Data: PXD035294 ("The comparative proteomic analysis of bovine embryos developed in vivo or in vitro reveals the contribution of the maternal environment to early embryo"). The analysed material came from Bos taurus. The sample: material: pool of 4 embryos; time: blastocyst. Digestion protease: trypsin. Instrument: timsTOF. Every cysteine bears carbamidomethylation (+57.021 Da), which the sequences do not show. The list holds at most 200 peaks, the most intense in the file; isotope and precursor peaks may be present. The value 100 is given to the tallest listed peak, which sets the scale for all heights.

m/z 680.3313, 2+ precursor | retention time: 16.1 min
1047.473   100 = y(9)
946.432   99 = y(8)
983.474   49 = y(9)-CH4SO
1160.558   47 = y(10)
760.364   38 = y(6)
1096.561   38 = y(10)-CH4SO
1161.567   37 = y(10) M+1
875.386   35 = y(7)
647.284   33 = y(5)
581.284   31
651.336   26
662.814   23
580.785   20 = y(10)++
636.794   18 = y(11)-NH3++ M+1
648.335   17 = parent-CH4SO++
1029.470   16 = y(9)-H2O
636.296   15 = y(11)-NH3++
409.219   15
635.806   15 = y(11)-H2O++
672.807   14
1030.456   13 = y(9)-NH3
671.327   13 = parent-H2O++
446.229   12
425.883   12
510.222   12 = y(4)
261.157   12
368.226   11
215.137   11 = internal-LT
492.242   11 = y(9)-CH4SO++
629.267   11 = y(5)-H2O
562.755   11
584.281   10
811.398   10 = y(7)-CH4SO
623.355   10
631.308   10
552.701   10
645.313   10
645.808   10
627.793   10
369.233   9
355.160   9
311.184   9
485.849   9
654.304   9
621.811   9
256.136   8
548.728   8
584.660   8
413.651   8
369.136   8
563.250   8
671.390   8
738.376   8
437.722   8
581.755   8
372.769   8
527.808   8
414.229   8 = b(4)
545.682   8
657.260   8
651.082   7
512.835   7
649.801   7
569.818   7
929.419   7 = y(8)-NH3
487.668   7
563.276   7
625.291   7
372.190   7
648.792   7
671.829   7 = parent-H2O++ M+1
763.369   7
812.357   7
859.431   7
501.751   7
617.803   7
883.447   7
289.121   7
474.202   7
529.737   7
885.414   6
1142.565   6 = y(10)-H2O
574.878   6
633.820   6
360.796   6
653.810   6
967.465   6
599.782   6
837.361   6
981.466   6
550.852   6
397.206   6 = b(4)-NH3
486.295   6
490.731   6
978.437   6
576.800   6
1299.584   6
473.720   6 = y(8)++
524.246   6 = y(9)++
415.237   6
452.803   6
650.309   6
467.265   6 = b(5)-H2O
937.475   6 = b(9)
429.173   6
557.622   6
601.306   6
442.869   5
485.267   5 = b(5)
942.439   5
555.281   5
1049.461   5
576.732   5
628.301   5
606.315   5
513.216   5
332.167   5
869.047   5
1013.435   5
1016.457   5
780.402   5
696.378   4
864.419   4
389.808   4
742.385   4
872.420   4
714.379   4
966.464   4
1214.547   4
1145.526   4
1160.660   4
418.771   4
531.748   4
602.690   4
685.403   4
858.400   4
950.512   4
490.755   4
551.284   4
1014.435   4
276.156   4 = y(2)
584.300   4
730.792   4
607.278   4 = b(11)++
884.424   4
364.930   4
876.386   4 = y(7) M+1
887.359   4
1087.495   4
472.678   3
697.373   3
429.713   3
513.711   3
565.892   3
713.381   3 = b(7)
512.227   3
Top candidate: AQLTADLHSM(+15.99)EK (99%)
Modified residues: oxidation on M10 | Formula: C56H94N16O21S | Precursor mass error: -1.4 ppm | Backbone bonds with an ion: 10 of 11 | Species: Bos taurus | Order taken from the database: A1-Q2